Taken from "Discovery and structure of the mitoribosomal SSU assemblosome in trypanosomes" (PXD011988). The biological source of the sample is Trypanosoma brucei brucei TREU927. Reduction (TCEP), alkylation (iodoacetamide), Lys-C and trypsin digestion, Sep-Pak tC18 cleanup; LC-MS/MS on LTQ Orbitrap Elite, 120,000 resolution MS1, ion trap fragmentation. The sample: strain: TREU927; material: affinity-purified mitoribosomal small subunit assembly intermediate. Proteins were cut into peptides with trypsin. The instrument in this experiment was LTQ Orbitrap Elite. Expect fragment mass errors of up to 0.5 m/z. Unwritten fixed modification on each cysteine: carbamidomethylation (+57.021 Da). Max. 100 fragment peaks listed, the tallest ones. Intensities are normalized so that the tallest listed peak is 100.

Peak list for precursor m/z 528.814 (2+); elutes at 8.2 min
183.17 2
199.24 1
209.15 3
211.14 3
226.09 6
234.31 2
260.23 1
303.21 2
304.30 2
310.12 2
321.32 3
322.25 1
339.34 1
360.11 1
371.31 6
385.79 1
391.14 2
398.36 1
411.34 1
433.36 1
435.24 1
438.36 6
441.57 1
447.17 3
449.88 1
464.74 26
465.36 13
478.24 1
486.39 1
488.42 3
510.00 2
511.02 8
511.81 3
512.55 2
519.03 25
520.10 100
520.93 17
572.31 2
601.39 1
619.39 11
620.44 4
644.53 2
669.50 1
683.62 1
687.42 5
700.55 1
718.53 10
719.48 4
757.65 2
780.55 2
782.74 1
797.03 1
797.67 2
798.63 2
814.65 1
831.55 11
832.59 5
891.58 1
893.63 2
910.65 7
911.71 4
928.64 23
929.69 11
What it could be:
#1 KPLVMNNIK (near certain, 99%)
PTMs: none
Formula: C47H85N13O12S
Calculated monoisotopic mass: 1055.6161 Da
Explained intensity: 64%
Backbone bonds with an ion: 7 of 8
From protein: Uncharacterized protein (TB927.1.1390, Q4GZ80)
Species: Trypanosoma brucei
Matched peaks: 209.15: b2-NH3 | 226.09: b2 | 321.32: b3-H2O | 438.36: b4 | 464.74: y8++ | 488.42: y4 | 520.10: precursor-H2O++ | 619.39: y5 | 620.44: y5 iso1 | 718.53: y6 | 719.48: y6 iso1 | 780.55: b7-NH3 | 797.67: b7 | 831.55: y7 | 832.59: y7 iso1 | 910.65: b8 | 911.71: b8 iso1 | 928.64: y8 | 929.69: y8 iso1